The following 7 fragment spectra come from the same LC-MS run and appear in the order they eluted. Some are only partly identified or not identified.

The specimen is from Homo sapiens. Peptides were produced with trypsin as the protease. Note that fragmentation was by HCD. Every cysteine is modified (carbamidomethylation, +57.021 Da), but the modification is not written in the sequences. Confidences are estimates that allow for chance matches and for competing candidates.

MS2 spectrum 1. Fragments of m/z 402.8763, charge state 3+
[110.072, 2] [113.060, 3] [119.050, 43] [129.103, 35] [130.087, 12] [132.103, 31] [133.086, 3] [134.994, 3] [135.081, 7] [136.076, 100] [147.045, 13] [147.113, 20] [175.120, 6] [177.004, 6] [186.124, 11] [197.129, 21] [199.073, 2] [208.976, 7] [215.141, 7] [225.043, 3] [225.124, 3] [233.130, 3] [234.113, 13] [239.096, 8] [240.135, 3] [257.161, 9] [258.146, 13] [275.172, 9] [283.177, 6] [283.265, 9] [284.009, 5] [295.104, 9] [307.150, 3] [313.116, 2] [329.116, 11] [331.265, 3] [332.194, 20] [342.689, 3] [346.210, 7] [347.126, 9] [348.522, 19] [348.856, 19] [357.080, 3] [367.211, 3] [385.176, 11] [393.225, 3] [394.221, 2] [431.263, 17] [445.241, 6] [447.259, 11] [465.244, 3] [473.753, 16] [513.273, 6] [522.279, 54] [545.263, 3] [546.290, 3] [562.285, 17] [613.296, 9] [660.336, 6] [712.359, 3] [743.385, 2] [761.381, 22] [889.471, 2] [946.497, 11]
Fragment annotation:
147.113 y1 +K
275.172 y2 +Q
332.194 y3 +G
431.263 y4 +V
546.290 y5 +D
660.336 y6 +N
761.381 y7 +T
889.471 y8 +K
445.241 y8^2
946.497 y9 +G
473.753 y9^2
522.279 y10^2 +P
348.522 y10^3
129.103 y1-H2O
130.087 y1-NH3
257.161 y2-H2O
258.146 y2-NH3
465.244 y9-NH3^2
513.273 y10-H2O^2
233.130 a2
186.124 internal GK
283.177 internal PGK
613.296 internal PGKTND
136.076 immonium Y
348.856 y10^3+i
ID: YPGKTNDVGQK, 99%
Chemical formula: C52H83N15O18; Protein: Pancreatic triacylglycerol lipase (PNLIP, P16233); Taxon: Homo sapiens

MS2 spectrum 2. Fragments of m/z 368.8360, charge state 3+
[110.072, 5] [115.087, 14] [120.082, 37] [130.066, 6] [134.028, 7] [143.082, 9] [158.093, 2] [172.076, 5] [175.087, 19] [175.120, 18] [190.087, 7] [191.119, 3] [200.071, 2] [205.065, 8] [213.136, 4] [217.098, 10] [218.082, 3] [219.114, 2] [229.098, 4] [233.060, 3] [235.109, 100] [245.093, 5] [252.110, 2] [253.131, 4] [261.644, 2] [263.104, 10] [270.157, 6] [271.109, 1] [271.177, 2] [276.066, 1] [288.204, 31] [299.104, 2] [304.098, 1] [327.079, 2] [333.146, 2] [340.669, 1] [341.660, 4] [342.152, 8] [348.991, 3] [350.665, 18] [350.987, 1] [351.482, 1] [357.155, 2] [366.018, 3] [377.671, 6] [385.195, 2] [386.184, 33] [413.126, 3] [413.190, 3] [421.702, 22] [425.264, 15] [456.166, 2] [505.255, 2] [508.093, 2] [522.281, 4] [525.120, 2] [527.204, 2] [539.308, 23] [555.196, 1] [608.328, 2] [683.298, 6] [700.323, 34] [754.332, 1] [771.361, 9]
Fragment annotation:
175.120 y1 +R
288.204 y2 +L
425.264 y3 +H
213.136 y3^2
700.323 y5 +CN[Deamidated]
350.665 y5^2
771.361 y6 +A
386.184 y6^2
421.702 y7^2 +A
263.104 b2 +DF
158.093 y1-NH3
271.177 y2-NH3
522.281 y4-H2O
683.298 y5-NH3
342.152 y5-NH3^2
754.332 y6-NH3
377.671 y6-NH3^2
413.190 y7-NH3^2
245.093 b2-H2O
235.109 a2
115.087 internal AA-CO
143.082 internal AA
191.119 internal FA-CO
219.114 internal FA
276.066 internal CN[Deamidated]
413.126 internal CN[Deamidated]H
110.072 immonium H
120.082 immonium F
ID: DFAACN[Deamidated]HLR, 99%
Chemical formula: C46H69N15O15S; Protein: Pancreatic triacylglycerol lipase (PNLIP, P16233); Taxon: Homo sapiens

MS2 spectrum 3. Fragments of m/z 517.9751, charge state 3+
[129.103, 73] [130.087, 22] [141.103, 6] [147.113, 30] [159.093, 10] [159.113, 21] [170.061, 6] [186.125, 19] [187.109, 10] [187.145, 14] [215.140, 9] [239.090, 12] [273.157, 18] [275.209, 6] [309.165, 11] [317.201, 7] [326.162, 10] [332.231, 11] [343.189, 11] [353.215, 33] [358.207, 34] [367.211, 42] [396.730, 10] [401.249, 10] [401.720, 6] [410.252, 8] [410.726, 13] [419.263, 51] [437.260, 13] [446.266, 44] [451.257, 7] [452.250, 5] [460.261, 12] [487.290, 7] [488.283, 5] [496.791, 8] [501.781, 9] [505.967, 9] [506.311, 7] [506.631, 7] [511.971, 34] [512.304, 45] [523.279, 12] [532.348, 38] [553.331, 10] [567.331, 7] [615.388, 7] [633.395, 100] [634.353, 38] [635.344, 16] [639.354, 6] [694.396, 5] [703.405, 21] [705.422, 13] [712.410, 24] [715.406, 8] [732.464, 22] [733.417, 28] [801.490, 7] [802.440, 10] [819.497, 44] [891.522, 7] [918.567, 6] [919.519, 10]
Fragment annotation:
147.113 y1 +K
275.209 y2 +K
332.231 y3 +G
419.263 y4 +S
532.348 y5 +L
633.395 y6 +T
317.201 y6^2
732.464 y7 +V
819.497 y8 +S
410.252 y8^2
918.567 y9 +V
343.189 b2 +WR
634.353 b4 +YK
733.417 b5 +V
367.211 b5^2
410.726 b6^2 +S
919.519 b7 +V
460.261 b7^2
567.331 b9^2 +TL
639.354 b11^2 +SG
703.405 b12^2 +K
129.103 y1-H2O
130.087 y1-NH3
401.249 y4-H2O
615.388 y6-H2O
801.490 y8-H2O
326.162 b2-NH3
309.165 b4-NH3^2
715.406 b5-H2O
358.207 b5-H2O^2
802.440 b6-H2O
401.720 b6-H2O^2
451.257 b7-H2O^2
501.781 b8-H2O^2
694.396 b12-H2O^2
705.422 a5
891.522 a7
511.971 p-H2O^3
512.304 p-NH3^3
159.113 internal VS-CO
186.125 internal GK
187.109 internal VS
187.145 internal TL-CO
215.140 internal TL
273.157 internal SGK
159.093 immonium W
ID: WRYKVSVTLSGKK, 99%
Chemical formula: C72H118N20O18; Protein: Pancreatic triacylglycerol lipase (PNLIP, P16233); Taxon: Homo sapiens

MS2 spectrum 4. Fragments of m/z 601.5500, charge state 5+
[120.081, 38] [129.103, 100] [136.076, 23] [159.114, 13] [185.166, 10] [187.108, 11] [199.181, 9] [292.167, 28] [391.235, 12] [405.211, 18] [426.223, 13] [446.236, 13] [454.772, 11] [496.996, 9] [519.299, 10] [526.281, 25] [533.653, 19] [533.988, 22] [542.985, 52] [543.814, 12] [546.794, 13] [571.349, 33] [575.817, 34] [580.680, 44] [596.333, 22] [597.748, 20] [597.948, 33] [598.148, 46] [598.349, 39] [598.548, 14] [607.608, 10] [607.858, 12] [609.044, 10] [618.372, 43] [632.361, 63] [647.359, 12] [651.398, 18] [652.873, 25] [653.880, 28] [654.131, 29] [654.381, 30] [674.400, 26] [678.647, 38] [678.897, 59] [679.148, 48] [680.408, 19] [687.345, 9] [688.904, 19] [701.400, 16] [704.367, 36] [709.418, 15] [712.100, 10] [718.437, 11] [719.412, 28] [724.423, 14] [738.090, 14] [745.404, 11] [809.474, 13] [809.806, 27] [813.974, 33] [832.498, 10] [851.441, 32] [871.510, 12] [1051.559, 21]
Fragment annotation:
405.211 y4
647.359 y6 +NK
704.367 y7 +G
851.441 y8 +F
426.223 y8^2
1051.559 y10 +SL
526.281 y10^2
575.817 y11^2 +V
632.361 y12^2 +L
688.904 y13^2 +I
724.423 y21^3
718.437 b20^3
129.103 y1-H2O
687.345 y7-NH3
597.948 p-H2O^5
598.148 p-NH3^5
120.081 immonium F
136.076 immonium Y
598.349 p-NH3^5+i
598.548 p-NH3^5+2i
ID: [Acetyl]-YKVSVTLSGKKVTGHILVSLFGNKGNSK, 70%; or YKVSVTLSGK[Acetyl]KVTGHILVSLFGNKGNSK, 10%; or YKVSVTLSGKK[Acetyl]VTGHILVSLFGNKGNSK, 5%
The fragments leave the site open.
Protein: Pancreatic triacylglycerol lipase (PNLIP, P16233); Taxon: Homo sapiens

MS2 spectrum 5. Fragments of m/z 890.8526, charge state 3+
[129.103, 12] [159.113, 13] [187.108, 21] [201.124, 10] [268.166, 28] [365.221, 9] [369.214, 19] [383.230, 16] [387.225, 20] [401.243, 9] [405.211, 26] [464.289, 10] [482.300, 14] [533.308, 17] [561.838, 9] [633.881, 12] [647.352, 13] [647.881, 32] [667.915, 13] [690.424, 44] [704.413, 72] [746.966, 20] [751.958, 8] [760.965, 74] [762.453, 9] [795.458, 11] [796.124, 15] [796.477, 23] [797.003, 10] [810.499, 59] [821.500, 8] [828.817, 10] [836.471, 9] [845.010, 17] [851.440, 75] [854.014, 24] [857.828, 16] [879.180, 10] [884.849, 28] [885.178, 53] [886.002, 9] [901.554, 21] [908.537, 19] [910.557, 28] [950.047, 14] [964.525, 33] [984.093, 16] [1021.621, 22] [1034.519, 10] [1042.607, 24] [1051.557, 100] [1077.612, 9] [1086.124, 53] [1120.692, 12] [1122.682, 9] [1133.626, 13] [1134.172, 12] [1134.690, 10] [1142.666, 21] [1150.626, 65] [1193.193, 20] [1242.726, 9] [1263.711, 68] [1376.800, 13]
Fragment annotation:
405.211 y4
533.308 y5 +K
647.352 y6 +N
851.440 y8 +FG
964.525 y9 +L
1051.557 y10 +S
1150.626 y11 +V
1263.711 y12 +L
1376.800 y13 +I
836.471 y16^2 +TGH
886.002 y17^2 +V
950.047 y18^2 +K
1042.607 y20^2 +GK
1086.124 y21^2 +S
1142.666 y22^2 +L
1193.193 y23^2 +T
1242.726 y24^2 +V
828.817 y24^3
857.828 y25^3 +S
187.108 b2 +VS
387.225 b4 +VT
647.881 b13^2
760.965 b15^2 +IL
810.499 b16^2 +V
854.014 b17^2 +S
910.557 b18^2 +L
984.093 b19^2 +F
129.103 y1-H2O
1077.612 y21-NH3^2
268.166 b3-H2O
369.214 b4-H2O
482.300 b5-H2O
751.958 b15-H2O^2
845.010 b17-H2O^2
901.554 b18-H2O^2
159.113 a2
884.849 p-H2O^3
885.178 p-NH3^3
201.124 internal VT
401.243 internal SVTL
ID: VSVTLSGKKVTGHILVSLFGNKGNSK, 99%
Chemical formula: C119H204N34O35; Protein: Pancreatic triacylglycerol lipase (PNLIP, P16233); Taxon: Homo sapiens

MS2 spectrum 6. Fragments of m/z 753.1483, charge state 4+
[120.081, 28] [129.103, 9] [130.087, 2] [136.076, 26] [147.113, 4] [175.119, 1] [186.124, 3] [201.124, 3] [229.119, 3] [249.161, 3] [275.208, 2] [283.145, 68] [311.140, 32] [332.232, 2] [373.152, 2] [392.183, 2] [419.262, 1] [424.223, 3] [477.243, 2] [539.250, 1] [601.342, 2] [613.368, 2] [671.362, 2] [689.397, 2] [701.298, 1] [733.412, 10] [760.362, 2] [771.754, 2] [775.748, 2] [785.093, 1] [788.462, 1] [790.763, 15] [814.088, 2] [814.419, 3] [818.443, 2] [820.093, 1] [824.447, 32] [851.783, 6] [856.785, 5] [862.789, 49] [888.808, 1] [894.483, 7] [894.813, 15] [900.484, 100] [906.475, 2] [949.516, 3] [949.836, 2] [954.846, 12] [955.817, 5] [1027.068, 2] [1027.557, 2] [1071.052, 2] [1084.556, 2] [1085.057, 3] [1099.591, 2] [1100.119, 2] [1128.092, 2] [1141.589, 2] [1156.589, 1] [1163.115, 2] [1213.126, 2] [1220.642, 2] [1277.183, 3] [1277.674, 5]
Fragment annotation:
147.113 y1 +K
275.208 y2 +K
332.232 y3 +G
419.262 y4 +S
733.412 y19^3
771.754 y20^3 +D
790.763 y21^3 +G
824.447 y22^3 +T
862.789 y23^3 +D
900.484 y24^3 +L
954.846 y25^3 +Y
311.140 b2 +FY
424.223 b3 +L
539.250 b4 +D
129.103 y1-H2O
130.087 y1-NH3
283.145 a2
186.124 internal GK
201.124 internal VT
229.119 internal LD
392.183 internal YLD
120.081 immonium F
136.076 immonium Y
ID: FYLDTGDASNFARWRYKVSVTLSGKK, 90%
Chemical formula: C138H209N37O39; Protein: Pancreatic triacylglycerol lipase (PNLIP, P16233); Taxon: Homo sapiens

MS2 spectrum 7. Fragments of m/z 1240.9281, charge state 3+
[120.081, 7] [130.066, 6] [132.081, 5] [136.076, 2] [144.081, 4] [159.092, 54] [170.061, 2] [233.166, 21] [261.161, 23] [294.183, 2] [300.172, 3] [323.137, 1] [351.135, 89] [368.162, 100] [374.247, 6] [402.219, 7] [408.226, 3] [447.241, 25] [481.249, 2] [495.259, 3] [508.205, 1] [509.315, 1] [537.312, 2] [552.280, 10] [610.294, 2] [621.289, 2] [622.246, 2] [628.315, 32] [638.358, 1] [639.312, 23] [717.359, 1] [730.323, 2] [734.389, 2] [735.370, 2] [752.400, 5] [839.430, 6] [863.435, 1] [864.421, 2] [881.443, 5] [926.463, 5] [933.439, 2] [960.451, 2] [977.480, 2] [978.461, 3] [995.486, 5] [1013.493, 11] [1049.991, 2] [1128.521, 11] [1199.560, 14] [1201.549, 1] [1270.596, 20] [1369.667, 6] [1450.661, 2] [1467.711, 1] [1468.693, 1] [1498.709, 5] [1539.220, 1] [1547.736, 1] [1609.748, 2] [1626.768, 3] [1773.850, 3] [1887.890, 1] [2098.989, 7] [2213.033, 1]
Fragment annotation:
294.183 y2 +FK
408.226 y3 +N
495.259 y4 +S
552.280 y5 +G
639.312 y6 +S
752.400 y7 +I
839.430 y8 +S
926.463 y9 +S
1013.493 y10 +S
1128.521 y11 +D
1199.560 y12 +A
1270.596 y13 +A
1369.667 y14 +V
1498.709 y15 +E
1626.768 y16 +Q
1773.850 y17 +F
1887.890 y18 +N
2098.989 y20 +PN
1049.991 y20^2
2213.033 y21 +N
734.389 y7-H2O
735.370 y7-NH3
995.486 y10-H2O
1609.748 y16-NH3
610.294 b5-H2O
374.247 internal FLL
508.205 internal YTNE
537.312 internal FLLY
730.323 internal PNNFQE
120.081 immonium F
136.076 immonium Y
ID: [Acetyl]-DVNTRFLLYTNENPNNFQEVAADSSSISGSNFK, 99%
Chemical formula: C161H242N44O58; Protein: Pancreatic triacylglycerol lipase (PNLIP, P16233); Taxon: Homo sapiens